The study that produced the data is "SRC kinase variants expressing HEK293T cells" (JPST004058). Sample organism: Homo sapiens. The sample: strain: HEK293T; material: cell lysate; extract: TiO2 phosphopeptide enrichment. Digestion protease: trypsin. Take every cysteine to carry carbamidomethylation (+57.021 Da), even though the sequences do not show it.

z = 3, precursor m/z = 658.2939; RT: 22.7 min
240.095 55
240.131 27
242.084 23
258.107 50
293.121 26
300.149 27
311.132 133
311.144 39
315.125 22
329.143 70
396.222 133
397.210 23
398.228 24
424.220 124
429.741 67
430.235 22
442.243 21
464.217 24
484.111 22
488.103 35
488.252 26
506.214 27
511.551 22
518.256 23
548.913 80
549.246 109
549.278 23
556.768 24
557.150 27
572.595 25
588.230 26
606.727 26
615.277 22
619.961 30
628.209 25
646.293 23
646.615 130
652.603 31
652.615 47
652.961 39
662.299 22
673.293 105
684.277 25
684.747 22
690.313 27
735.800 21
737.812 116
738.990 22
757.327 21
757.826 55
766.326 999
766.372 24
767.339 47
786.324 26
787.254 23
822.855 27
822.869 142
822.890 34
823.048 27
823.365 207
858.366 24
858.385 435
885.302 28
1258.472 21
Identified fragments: 518.256 = y4, 429.741 = y7++ +LRA, 673.293 = y10++ +Y[Phospho]ED, 737.812 = y11++ +E, 766.326 = y12++ +G, 822.869 = y13++ +I, 548.913 = y13+++, 858.385 = y14++ +A, 572.595 = y14+++, 615.277 = y15+++ +Q, 258.107 = b2 +EQ, 329.143 = b3 +A, 757.327 = y12-H2O++, 240.095 = b2-H2O, 311.132 = b3-H2O, 424.220 = b4-H2O, 684.277 = b11-NH3++, 652.615 = precursor-NH3+++, 488.103 = int(Y[Phospho]ED), 549.246 = y13+++ isotope, 823.365 = y13++ isotope
Leading candidate: EQAIGEY[Phospho]EDLRAENQK (90%)
PTMs: phosphorylation on Y7 | Monoisotopic mass: 1971.8575 Da | Mass error: +1.2 ppm | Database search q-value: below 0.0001 | Organism: Homo sapiens | Residues whose order the peaks leave open: Y7-D9, L10-A12, E13-K16